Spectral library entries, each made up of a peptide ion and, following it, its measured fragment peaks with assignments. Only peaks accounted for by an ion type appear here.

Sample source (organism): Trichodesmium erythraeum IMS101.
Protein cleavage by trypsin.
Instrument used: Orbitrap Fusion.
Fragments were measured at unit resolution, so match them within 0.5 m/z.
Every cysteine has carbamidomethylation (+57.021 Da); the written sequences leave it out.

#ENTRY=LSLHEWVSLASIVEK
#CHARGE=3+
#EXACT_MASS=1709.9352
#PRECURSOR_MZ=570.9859
peak_mz	intensity	Ion
147.05	24	y1
158.94	24	immonium W
173.08	43	a2
201.09	39	b2
258.02	23	y2-H2O
276.02	28	y2
375.14	44	y3
575.23	60	y5
576.19	24	y5 13C
580.15	48	b5
581.21	19	b5 13C
646.25	100	y6
647.33	43	y6 13C
759.40	27	y7
766.30	39	b6
846.40	67	y8
934.35	28	b8-H2O
Confidence: 99%

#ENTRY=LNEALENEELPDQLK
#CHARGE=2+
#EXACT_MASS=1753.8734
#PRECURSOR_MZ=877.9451
peak_mz	intensity	Ion
200.04	15	a2
211.04	15	b2-NH3
228.06	44	b2
357.13	46	b3
388.08	19	y3
411.09	29	b4-NH3
428.09	29	b4
583.19	16	y5-NH3
600.25	100	y5
642.30	19	a6
713.36	43	y6
714.34	16	y6 13C
971.42	20	y8
1214.63	27	y10
Confidence: 99%